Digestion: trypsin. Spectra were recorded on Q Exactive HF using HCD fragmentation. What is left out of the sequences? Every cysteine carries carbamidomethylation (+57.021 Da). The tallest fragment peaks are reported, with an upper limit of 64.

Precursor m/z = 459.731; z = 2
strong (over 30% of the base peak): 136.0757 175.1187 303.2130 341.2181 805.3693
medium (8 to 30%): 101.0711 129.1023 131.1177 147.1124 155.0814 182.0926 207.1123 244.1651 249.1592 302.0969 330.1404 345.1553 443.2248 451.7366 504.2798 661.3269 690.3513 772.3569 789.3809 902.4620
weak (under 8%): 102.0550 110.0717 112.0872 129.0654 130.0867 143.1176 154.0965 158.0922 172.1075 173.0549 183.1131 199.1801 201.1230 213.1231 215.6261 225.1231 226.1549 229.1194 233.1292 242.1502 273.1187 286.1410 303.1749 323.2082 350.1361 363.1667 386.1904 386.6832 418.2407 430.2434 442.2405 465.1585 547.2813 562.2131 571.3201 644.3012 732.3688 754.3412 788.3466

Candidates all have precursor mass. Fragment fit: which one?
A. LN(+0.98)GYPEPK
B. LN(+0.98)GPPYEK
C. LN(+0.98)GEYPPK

Option: C; peptide: LN(+0.98)GEYPPK.

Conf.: 0.99
Matched peaks:
ion	m/z
y1	147.1124
y2	244.1651
y3	341.2181
y4	504.2798
y6	690.3513
y7	805.3693
b2	229.1194
b3	286.1410
b7	772.3569
y1-H2O	129.1023
y1-NH3	130.0867
y2-H2O	226.1549
y3-H2O	323.2082
y7-NH3	788.3466
b7-H2O	754.3412
a2	201.1230
internal N(+0.98)G	173.0549
internal N(+0.98)GE	302.0969
internal GEY	350.1361
internal N(+0.98)GEY	465.1585
Imm-E	102.0550
Imm-Y	136.0757